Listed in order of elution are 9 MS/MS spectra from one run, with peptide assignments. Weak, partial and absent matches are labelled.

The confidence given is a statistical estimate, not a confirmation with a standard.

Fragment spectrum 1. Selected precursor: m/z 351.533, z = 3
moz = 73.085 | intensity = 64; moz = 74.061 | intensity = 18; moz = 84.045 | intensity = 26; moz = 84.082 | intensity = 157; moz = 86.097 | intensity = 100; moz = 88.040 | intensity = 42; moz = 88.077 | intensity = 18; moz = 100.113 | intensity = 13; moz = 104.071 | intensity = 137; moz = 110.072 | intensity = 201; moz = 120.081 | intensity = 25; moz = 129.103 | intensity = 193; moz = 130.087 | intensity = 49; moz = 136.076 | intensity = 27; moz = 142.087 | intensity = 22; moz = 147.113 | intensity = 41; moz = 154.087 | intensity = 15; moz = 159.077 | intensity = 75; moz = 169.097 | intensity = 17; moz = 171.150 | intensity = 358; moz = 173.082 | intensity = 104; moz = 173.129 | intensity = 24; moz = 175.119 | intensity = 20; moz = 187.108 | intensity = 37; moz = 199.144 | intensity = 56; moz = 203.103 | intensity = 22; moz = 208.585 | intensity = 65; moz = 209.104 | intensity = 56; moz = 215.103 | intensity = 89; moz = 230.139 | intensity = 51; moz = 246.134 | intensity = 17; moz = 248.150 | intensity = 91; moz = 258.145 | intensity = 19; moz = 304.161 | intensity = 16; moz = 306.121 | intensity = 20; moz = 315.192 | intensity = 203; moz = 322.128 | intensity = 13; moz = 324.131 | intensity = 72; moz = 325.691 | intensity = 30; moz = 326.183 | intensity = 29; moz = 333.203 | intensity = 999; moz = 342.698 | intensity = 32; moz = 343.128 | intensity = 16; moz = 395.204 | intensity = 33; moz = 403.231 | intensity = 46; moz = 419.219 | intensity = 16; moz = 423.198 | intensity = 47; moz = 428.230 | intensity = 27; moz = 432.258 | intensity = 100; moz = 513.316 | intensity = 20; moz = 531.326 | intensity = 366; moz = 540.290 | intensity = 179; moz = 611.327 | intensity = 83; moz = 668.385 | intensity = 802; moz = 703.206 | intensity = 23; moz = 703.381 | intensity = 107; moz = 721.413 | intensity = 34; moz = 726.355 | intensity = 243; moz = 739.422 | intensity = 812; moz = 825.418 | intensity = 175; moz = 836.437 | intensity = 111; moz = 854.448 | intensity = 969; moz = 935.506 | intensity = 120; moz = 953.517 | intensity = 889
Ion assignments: 147.113 y1, 74.061 y1^2, 432.258 y3, 531.326 y4, 668.385 y5, 739.422 y6, 854.448 y7, 953.517 y8, 199.144 b2, 129.103 y1-18, 130.087 y1-17, 258.145 y2-18, 513.316 y4-18, 325.691 y5-18^2, 326.183 y5-17^2, 721.413 y6-18, 836.437 y7-18, 419.219 y7-17^2, 935.506 y8-18, 171.150 a2, 187.108 internal-VD-28, 209.104 internal-AH, 215.103 internal-VD, 324.131 internal-DAH, 423.198 internal-VDAH, 84.045 immonium E-18, 84.082 immonium K-17, 88.040 immonium D, 110.072 immonium H
First choice: VVDAHVREK, 99%
Chemical formula: C45H77N15O14
Share of listed intensity explained: 65%
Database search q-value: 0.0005

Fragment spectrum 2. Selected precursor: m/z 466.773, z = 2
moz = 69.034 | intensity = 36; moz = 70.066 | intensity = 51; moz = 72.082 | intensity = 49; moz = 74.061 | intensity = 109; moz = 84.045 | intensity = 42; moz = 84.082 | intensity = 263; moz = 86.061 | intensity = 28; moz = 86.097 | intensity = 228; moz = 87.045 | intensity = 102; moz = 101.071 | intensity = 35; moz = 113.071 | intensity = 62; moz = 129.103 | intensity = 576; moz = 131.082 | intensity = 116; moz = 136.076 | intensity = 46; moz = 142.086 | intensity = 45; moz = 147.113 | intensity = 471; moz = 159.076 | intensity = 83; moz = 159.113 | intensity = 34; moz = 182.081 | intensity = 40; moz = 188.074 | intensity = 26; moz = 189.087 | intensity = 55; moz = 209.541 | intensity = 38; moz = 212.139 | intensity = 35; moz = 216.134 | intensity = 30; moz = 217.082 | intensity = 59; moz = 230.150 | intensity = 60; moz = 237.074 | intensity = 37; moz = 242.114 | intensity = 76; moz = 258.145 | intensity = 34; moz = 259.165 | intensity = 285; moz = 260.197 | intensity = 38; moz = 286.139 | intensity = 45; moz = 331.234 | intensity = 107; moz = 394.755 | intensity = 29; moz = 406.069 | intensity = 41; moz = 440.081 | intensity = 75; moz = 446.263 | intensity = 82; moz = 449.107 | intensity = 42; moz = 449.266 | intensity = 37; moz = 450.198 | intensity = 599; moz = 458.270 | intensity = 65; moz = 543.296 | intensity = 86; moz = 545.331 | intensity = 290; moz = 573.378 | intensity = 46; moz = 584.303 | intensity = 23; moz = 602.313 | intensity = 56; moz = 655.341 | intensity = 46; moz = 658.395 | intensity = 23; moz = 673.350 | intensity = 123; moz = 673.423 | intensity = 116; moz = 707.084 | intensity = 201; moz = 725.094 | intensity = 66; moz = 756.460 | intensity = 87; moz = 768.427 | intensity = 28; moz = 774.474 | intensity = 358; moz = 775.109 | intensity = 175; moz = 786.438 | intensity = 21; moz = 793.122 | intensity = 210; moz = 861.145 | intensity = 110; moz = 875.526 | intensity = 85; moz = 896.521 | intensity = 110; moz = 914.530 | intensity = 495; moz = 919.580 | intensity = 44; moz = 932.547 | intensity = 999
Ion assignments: 147.113 y1, 260.197 y2, 331.234 y3, 446.263 y4, 545.331 y5, 673.423 y6, 774.474 y7, 875.526 y8, 159.076 b2, 602.313 b6, 673.350 b7, 786.438 b8, 129.103 y1-18, 756.460 y7-18, 242.114 b3-18, 584.303 b6-18, 655.341 b7-18, 768.427 b8-18, 131.082 a2, 932.547 p, 286.139 internal-VDA, 72.082 immonium V, 74.061 immonium T, 84.082 immonium K-17, 86.097 immonium L/I
First choice: GTTKVDALK, 99%
Chemical formula: C40H73N11O14
Share of listed intensity explained: 55%
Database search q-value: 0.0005

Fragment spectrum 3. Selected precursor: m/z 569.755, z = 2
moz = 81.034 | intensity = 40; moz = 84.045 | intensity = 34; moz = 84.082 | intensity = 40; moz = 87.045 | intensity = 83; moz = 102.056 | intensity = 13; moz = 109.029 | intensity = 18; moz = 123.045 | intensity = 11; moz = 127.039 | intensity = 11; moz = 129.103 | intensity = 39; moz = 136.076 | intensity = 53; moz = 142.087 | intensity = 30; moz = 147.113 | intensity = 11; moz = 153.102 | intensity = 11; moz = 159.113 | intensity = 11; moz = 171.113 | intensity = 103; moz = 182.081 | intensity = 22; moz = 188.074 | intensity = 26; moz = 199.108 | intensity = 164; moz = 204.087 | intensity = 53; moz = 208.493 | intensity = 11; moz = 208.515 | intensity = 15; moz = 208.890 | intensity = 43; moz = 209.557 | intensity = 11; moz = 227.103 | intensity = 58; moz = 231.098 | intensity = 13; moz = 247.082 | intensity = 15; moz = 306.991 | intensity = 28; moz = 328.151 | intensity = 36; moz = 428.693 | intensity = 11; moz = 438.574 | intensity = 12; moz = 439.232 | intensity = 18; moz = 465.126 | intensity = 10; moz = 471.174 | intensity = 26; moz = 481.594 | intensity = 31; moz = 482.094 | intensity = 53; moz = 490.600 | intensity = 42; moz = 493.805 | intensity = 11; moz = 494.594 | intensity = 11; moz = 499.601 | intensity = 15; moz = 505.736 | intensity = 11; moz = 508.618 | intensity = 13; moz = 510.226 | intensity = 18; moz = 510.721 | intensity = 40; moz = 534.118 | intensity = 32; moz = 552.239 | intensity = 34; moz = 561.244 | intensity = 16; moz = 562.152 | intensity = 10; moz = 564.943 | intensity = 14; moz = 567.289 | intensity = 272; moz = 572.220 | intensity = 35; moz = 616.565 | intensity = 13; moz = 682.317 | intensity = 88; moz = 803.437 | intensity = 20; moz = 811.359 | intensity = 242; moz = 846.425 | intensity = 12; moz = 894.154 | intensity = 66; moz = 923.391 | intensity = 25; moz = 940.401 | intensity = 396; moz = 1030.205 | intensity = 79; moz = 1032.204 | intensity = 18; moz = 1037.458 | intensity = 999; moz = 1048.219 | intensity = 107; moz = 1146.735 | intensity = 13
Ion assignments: 182.081 y1, 439.232 y3, 567.289 y4, 682.317 y5, 811.359 y6, 940.401 y7, 1037.458 y8, 199.108 b2, 328.151 b3, 572.220 b5, 428.693 b7^2, 510.226 y8-18^2, 510.721 y8-17^2, 171.113 a2, 561.244 p-17^2, 227.103 internal-PE, 471.174 internal-PEED, 84.045 immonium E-18, 102.056 immonium E, 136.076 immonium Y
First choice: TPEEDQRTY, 99%
Chemical formula: C47H71N13O20
Share of listed intensity explained: 69%
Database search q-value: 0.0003

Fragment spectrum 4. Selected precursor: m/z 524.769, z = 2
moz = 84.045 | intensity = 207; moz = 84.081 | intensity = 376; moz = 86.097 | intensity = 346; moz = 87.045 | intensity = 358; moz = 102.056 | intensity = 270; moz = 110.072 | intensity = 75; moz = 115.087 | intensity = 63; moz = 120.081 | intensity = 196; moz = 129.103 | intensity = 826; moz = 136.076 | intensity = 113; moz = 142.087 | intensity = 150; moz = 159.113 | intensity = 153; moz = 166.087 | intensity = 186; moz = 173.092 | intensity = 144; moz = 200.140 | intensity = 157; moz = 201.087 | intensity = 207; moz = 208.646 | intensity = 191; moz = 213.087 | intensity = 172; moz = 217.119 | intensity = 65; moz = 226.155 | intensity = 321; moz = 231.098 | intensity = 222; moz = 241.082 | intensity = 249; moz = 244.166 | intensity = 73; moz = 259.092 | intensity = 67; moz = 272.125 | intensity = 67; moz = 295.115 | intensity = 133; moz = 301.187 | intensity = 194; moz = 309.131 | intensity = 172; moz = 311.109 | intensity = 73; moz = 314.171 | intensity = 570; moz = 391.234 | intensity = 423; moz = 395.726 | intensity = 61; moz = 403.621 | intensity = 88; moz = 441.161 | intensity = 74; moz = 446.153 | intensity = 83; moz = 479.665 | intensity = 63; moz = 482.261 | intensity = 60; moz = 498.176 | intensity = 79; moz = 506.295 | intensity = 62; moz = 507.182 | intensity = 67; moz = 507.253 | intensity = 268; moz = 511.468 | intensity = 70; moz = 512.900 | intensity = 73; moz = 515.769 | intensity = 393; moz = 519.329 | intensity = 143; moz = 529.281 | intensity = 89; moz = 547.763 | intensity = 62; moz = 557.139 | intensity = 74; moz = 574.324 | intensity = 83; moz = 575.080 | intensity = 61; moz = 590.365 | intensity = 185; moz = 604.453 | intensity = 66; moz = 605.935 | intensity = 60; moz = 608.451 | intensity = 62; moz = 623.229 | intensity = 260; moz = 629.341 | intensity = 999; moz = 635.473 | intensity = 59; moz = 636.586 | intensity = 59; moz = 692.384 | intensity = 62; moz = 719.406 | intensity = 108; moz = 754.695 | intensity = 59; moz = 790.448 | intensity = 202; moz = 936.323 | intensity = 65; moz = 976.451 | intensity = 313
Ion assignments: 166.087 y1, 391.234 y3, 519.329 y4, 590.365 y5, 719.406 y6, 790.448 y7, 395.726 y7^2, 259.092 b2, 241.082 b2-18, 441.161 b4-18, 102.056 a1, 231.098 a2, 515.769 p-18^2, 272.125 internal-AEA, 84.045 immonium E-18, 84.081 immonium K-17, 120.081 immonium F
First choice: EEAEAKPKF, 99%
Chemical formula: C47H73N11O16
Share of listed intensity explained: 30%
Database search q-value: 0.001

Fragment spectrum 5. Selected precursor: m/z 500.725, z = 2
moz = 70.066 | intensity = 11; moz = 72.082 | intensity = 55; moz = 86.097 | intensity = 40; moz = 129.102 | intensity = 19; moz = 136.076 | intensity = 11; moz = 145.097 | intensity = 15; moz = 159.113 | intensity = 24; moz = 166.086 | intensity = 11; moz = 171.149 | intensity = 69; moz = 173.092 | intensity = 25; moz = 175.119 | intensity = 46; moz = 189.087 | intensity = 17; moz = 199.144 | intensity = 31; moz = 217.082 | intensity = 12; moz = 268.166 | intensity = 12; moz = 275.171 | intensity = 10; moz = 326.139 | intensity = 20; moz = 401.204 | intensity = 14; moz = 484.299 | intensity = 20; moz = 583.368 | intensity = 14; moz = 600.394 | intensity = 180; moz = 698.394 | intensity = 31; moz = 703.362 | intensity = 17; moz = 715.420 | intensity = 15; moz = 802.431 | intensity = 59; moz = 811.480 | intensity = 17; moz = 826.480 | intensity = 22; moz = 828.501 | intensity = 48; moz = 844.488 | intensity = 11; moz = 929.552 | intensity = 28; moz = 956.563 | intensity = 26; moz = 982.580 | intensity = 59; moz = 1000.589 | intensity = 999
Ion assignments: 166.086 y1, 217.082 b2, 189.087 a2
First choice: SENMKASSF, 90%
Chemical formula: C41H65N11O16S
Share of listed intensity explained: 2%
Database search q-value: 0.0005
Looks chimeric with: ATLDVAVRR, charge 2, m/z 500.80; its peaks: 173.092 b2, 175.119 y1, 401.204 b4, 600.394 y5, 715.420 y6, 826.480 b8, 828.501 y7, 929.552 y8

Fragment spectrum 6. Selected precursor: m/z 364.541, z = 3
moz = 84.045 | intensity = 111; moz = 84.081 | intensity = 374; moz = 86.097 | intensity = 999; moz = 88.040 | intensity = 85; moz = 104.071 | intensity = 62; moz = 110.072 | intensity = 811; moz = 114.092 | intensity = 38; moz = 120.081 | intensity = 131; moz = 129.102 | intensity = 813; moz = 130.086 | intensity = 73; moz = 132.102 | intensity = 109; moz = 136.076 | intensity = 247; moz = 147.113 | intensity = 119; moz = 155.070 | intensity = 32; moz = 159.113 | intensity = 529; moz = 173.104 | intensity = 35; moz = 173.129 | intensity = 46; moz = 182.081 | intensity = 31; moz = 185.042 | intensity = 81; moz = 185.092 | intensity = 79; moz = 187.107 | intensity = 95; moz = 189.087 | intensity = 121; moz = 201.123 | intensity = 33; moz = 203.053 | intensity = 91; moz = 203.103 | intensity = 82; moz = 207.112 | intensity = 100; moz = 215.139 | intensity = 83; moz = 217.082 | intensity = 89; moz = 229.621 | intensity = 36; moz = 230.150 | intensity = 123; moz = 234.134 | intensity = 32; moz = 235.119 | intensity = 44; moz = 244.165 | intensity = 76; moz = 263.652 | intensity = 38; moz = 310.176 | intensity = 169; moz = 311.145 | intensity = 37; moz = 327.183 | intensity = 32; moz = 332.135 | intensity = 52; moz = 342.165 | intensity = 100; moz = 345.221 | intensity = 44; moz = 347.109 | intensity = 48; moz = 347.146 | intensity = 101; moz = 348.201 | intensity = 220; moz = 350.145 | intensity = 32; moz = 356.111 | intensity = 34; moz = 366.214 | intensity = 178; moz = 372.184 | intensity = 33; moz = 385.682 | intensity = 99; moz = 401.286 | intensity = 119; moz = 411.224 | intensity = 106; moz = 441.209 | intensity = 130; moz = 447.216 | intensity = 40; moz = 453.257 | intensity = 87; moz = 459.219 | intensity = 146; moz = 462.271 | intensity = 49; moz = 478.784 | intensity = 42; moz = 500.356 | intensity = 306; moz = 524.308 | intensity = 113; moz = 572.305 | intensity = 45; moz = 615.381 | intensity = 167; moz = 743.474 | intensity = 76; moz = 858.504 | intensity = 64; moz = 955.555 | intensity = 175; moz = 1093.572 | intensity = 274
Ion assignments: 147.113 y1, 244.165 y2, 462.271 y4, 345.221 y6^2, 453.257 y8^2, 187.107 b2, 129.102 y1-18, 130.086 y1-17, 159.113 a2, 84.081 immonium K-17, 88.040 immonium D, 120.081 immonium F
First choice: SVTDVKFAPK, 90%
Chemical formula: C50H82N12O15
Share of listed intensity explained: 28%
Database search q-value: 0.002

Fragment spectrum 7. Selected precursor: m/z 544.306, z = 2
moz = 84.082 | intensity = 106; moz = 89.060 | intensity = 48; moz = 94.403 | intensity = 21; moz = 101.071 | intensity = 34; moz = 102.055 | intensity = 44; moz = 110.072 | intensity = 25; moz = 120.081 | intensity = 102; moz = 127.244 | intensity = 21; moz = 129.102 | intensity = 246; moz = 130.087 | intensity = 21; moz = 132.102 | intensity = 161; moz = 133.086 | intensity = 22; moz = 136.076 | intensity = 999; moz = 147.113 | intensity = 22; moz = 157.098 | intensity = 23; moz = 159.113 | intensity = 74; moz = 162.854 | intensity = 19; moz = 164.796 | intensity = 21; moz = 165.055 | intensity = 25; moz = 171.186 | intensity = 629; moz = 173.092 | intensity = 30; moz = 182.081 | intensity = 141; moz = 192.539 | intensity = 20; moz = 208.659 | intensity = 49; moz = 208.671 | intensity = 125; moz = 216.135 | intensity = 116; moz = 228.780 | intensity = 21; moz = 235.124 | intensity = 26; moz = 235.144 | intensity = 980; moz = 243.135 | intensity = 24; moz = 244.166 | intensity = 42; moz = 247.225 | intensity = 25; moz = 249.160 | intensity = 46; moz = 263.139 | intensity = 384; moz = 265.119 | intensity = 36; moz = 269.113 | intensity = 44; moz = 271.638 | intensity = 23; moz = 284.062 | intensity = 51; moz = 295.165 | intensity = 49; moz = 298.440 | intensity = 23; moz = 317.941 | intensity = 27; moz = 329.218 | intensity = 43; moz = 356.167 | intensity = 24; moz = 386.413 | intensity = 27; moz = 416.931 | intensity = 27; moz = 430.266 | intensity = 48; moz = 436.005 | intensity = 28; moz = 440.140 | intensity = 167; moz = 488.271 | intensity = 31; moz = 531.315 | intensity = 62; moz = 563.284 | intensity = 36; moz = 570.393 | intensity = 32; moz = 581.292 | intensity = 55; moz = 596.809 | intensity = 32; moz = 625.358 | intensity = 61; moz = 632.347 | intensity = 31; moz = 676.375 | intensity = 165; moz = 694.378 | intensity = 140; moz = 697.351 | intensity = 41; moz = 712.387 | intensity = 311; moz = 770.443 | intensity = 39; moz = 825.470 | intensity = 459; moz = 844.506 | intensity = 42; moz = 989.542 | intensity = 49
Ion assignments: 132.102 y1, 295.165 y2, 625.358 y5, 712.387 y6, 825.470 y7, 263.139 b2, 694.378 y6-18, 235.144 a2, 216.135 internal-SK, 265.119 internal-TY, 329.218 internal-ISK, 430.266 internal-ISKT, 84.082 immonium K-17, 136.076 immonium Y
First choice: VYISKTTYI, 99%
Chemical formula: C52H82N10O15
Share of listed intensity explained: 56%
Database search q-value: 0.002

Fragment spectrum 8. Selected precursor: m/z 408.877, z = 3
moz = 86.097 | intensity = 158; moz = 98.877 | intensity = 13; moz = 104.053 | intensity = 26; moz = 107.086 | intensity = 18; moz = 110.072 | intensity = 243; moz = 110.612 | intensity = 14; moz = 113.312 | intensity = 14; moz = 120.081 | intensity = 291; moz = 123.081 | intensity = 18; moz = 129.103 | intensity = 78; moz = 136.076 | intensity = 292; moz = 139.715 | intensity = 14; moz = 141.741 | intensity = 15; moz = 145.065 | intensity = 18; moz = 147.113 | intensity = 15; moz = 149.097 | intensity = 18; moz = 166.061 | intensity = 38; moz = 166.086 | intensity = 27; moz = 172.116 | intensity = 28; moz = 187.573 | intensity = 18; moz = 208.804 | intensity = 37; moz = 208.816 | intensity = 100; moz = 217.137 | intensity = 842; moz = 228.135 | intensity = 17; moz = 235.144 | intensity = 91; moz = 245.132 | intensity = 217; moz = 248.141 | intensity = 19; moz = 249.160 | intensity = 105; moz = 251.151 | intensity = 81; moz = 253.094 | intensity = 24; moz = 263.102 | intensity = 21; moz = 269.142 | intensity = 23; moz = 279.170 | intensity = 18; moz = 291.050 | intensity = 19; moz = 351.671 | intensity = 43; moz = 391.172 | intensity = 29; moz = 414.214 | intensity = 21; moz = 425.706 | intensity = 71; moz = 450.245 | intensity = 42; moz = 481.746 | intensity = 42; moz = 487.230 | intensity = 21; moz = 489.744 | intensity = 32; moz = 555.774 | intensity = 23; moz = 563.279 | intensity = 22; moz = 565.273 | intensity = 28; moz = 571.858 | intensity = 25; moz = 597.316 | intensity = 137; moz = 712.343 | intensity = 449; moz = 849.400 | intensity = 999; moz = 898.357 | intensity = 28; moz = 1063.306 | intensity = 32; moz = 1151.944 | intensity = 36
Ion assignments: 166.086 y1, 450.245 y3, 597.316 y4, 712.343 y5, 849.400 y6, 481.746 y7^2, 563.279 y8^2, 245.132 b2-18, 248.141 b4-18^2, 235.144 a2, 251.151 internal-LH, 253.094 internal-HD, 263.102 internal-DF, 414.214 internal-YLH, 86.097 immonium L/I, 110.072 immonium H, 120.081 immonium F, 136.076 immonium Y
First choice: VYLHDFQRF, 99%
Chemical formula: C59H81N15O14
Share of listed intensity explained: 63%
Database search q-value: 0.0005

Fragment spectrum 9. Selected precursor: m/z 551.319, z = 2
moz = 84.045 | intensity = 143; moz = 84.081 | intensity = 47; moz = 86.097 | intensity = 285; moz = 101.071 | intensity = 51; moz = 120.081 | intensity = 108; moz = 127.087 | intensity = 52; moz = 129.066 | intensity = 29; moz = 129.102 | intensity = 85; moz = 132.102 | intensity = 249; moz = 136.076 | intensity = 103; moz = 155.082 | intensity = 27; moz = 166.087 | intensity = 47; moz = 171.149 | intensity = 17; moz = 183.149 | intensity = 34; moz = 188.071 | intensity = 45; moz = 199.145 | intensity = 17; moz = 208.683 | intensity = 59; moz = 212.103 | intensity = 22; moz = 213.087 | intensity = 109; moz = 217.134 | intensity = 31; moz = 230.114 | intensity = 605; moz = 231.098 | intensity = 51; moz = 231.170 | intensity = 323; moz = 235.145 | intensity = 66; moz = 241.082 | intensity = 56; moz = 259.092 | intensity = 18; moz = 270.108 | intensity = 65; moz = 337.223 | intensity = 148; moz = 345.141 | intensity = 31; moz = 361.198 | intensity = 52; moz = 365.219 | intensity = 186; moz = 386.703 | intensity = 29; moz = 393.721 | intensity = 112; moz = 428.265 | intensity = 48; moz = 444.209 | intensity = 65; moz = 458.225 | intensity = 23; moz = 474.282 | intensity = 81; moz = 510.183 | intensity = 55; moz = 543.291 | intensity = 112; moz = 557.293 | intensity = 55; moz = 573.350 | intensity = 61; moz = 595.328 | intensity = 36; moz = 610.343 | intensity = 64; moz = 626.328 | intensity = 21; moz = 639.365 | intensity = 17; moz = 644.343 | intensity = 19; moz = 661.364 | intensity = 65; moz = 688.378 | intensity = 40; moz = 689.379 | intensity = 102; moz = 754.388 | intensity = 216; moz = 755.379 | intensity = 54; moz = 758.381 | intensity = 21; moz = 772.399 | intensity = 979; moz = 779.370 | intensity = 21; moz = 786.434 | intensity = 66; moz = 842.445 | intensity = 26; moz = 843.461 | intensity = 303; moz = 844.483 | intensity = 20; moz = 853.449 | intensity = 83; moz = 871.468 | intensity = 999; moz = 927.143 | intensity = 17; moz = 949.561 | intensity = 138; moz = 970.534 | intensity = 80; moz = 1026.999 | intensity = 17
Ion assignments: 132.102 y1, 231.170 y2, 428.265 b3, 543.291 b4, 644.343 b5, 772.399 b6, 386.703 b6^2, 871.468 b7, 970.534 b8, 626.328 b5-18, 754.388 b6-18, 755.379 b6-17, 853.449 b7-18, 171.149 internal-VV-28, 199.145 internal-VV, 212.103 internal-TQ-18, 230.114 internal-TQ, 345.141 internal-DTQ, 444.209 internal-DTQV, 458.225 internal-LDTQ, 84.045 immonium Q-17, 84.081 immonium K-17, 86.097 immonium L/I, 101.071 immonium Q
First choice: KWLDTQVVL, 50% or KWIDTQVVL, 50%
Leucine and isoleucine cannot be told apart here.

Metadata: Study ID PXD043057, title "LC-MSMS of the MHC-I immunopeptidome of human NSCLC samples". Origin (species): Homo sapiens. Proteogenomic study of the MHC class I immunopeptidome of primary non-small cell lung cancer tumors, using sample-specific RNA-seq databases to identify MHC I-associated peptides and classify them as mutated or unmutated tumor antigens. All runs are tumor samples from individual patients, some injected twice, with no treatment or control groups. Conditions of this sample: material: lung tumor tissue; clinical group: non-small cell lung carcinoma; extract: MHC class I immunoprecipitation (W6/32), eluted peptides. A protease was not used on the sample before the peptides were measured. Acquisition instrument: orbitrap.